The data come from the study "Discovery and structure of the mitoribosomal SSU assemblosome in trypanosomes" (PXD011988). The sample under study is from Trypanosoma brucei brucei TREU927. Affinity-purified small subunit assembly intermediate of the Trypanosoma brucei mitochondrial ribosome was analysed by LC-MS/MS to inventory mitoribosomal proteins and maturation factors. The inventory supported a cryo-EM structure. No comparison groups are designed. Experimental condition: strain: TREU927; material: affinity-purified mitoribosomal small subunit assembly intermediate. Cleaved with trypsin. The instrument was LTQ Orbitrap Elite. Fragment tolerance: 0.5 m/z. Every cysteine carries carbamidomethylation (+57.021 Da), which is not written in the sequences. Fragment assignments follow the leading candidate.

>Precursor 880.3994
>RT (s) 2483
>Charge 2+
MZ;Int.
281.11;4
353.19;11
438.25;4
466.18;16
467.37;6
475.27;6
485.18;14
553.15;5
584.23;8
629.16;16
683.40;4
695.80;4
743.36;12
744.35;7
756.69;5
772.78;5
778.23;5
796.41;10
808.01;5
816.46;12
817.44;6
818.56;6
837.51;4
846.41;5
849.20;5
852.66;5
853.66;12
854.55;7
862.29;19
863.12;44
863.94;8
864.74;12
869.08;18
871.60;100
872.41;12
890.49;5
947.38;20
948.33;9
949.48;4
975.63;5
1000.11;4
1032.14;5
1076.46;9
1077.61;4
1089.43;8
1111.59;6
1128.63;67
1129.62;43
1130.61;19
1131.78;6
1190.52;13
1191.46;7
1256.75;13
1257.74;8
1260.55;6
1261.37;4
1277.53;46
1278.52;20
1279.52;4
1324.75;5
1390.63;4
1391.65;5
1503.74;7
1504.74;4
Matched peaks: prec-H2O++ (871.60) | y10 (1277.53) | y7 (947.38) | y10 M+1 (1278.52) | y3 (466.18) | y4 (629.16) | y9 (1190.52) | y5 (743.36) | y13++ (816.46) | b3-NH3 (353.19) | b7-NH3 (796.41) | y8 (1076.46) | y7 M+1 (948.33) | y5 M+1 (744.35) | y12 (1503.74) | y9 M+1 (1191.46) | y10-NH3 (1260.55) | y3 M+1 (467.37) | y6 (890.49) | y10-NH3 M+1 (1261.37) | y11++ (695.80) | y12 M+1 (1504.74) | y8 M+1 (1077.61) | y11 (1390.63)
Call: QQLISNEGFNYCMR (confident)
Modifications: only the fixed ones
Chemical formula: C74H114N22O24S2
Share of listed intensity explained: 45%
Backbone bonds with an ion: 11 of 13
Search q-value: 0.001
Protein: Tim10-like domain-containing protein (Tb03.30P12.80, Q57ZF1)
Location: 25-38
Neutral mass: 1758.784 Da